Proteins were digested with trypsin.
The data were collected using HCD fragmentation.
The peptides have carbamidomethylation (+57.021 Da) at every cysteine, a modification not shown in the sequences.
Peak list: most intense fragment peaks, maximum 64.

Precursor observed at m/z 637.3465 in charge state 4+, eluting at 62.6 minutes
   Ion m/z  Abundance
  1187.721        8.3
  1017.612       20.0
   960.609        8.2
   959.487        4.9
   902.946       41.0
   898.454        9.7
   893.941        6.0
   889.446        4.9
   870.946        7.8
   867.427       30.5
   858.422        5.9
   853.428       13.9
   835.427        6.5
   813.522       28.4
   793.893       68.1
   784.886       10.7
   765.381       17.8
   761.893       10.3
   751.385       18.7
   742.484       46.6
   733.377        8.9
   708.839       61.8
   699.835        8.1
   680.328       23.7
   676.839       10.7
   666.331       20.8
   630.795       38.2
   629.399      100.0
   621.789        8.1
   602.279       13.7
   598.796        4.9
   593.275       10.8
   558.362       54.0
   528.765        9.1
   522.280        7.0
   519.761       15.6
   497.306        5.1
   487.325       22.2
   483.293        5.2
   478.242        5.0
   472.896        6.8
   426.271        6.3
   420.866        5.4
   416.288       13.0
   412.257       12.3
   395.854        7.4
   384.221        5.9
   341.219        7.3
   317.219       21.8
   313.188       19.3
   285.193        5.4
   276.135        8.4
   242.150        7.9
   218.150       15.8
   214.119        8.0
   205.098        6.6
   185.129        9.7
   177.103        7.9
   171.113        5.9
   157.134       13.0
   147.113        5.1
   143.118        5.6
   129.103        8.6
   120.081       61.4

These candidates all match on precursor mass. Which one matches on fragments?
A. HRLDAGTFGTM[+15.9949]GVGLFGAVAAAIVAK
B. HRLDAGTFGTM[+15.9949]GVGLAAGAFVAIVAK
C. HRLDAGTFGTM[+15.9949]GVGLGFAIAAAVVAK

C. How many b and y ions match? 21 for A, 17 for B and 27 for C.

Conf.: 0.99
Fragment assignments:
mz,ion
147.113,y1
218.150,y2
317.219,y3
416.288,y4
487.325,y5
558.362,y6
629.399,y7
742.484,y8
813.522,y9
1017.612,y11
1187.721,y13
522.280,b4
751.385,b7
898.454,b8
478.242,b9²⁺
528.765,b10²⁺
602.279,b11²⁺
630.795,b12²⁺
420.866,b12³⁺
680.328,b13²⁺
708.839,b14²⁺
472.896,b14³⁺
765.381,b15²⁺
793.893,b16²⁺
867.427,b17²⁺
902.946,b18²⁺
959.487,b19²⁺
129.103,y1-H2O
733.377,b7-H2O
519.761,b10-H2O²⁺
593.275,b11-H2O²⁺
621.789,b12-H2O²⁺
699.835,b14-H2O²⁺
784.886,b16-H2O²⁺
858.422,b17-H2O²⁺
893.941,b18-H2O²⁺
143.118,int GL-CO
157.134,int AI-CO
171.113,int GL
177.103,int FG-CO
185.129,int AI
205.098,int FG
214.119,int GVG
242.150,int AAV
276.135,int GFA
313.188,int AAAV
341.219,int AAVV
120.081,imm(F)